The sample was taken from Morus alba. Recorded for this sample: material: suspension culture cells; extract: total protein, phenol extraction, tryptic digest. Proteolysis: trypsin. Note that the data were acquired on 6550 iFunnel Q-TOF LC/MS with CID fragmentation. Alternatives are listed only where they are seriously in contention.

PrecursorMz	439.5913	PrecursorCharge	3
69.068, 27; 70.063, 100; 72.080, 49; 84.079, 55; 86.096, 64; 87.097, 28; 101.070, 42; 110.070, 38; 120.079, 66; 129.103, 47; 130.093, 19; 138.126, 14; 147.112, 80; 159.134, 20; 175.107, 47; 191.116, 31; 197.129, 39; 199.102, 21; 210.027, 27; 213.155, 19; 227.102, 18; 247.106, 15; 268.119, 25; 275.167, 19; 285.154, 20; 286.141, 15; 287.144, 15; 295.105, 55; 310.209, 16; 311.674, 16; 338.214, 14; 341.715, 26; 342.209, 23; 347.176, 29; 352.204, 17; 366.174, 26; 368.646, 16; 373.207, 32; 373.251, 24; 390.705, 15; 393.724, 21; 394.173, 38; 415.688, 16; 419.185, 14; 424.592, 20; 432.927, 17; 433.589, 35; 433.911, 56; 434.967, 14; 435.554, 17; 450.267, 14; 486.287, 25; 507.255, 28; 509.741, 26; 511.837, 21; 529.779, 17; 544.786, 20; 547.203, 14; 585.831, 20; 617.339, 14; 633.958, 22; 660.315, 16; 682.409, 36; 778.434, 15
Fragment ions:
70.063,immonium P
72.080,immonium V
86.096,immonium L/I
110.070,immonium H
129.103,y1-18
147.112,y1
197.129,internal PV
227.102,internal PE
295.105,b2
341.715,y6^2
366.174,a3
373.207,y3
394.173,b3
433.589,prec-18^3
433.911,prec-17^3
486.287,y4
507.255,b4
511.837,y9^2
585.831,b10^2
617.339,b5-18
682.409,y6
Suggested sequence: [Formyl]-EHVIKPVIPEK, moderate
Precursor neutral mass: 1315.752 Da